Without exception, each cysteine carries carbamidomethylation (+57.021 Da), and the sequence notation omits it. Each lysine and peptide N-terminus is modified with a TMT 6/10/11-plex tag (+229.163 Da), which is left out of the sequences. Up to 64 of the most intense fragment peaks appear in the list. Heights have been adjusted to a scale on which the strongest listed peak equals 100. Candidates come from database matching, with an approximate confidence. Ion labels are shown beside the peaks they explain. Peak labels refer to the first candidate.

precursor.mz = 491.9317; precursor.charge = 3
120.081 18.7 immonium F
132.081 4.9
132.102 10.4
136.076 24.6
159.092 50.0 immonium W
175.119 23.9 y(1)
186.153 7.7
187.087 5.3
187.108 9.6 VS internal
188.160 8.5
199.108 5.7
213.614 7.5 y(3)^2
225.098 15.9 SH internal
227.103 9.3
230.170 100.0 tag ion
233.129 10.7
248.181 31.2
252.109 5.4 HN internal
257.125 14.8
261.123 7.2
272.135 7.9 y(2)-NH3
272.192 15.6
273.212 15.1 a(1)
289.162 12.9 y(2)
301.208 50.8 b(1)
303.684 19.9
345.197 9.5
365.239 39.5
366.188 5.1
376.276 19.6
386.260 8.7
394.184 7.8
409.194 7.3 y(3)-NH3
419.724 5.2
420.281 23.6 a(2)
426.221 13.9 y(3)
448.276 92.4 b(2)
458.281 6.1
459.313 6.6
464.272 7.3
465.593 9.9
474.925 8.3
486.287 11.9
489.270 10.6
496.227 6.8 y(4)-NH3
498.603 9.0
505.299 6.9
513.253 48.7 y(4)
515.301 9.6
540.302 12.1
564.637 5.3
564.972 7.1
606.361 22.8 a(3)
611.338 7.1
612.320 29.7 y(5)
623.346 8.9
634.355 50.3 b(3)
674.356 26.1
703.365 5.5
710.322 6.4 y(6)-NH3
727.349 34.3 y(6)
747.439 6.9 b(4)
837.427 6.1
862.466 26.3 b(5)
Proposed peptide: AFWLDVSHNR (very strong, 99%)
Modified residues: only the fixed ones | Chemical formula: C65[13C]4H101N18[15N]O17 | Theoretical neutral mass: 1472.7727 Da | Matched intensity: 61% | Cleavages seen: 9 of 9 | Organism: Homo sapiens | Precursor neutral mass: 1472.773 Da | Order not shown by the fragments: none

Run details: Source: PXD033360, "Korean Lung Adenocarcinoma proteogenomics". Sample organism: Homo sapiens. Sample conditions: material: lung tissue; clinical group: never-smoker lung adenocarcinoma without EGFR or ALK alteration; extract: tryptic peptides, high-pH reversed-phase fraction, global proteome; fraction: 21. Digestion of the proteins employed trypsin. The instrument in this experiment was Q Exactive; ions were fragmented by HCD.